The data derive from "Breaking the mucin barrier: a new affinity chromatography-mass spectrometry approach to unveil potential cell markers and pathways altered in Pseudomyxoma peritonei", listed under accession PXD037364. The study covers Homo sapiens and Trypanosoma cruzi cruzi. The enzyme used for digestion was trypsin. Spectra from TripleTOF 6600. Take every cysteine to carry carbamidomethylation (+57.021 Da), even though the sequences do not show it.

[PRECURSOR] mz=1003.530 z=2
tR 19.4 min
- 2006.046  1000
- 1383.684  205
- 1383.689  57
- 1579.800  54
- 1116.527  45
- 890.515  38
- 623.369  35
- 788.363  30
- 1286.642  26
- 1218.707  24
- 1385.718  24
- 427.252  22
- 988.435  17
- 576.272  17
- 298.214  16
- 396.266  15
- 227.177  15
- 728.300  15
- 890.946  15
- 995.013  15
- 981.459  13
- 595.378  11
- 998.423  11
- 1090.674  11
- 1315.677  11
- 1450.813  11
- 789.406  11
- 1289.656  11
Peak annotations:
  576.272 y5
  788.363 y7
  988.435 y9
  1116.527 y10
  1286.642 y12
  1383.684 y13
  1579.800 y15
  227.177 b2
  298.214 b3
  427.252 b4
  623.369 b6
  1218.707 b12
  595.378 a6
  995.013 precursor-NH3²⁺
  2006.046 precursor
Sequence: LLAEPVPGIKAEPDESNAR
How sure: 0.99
Calculated mass: 2005.0480 Da; Intensity explained: 86%; Cleavages seen: 9 of 18; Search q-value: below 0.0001; Precursor neutral mass: 2005.045 Da; Residues the ladder does not order: P5-V6, G8-I9, A11-E12, P13-D14, E15-R19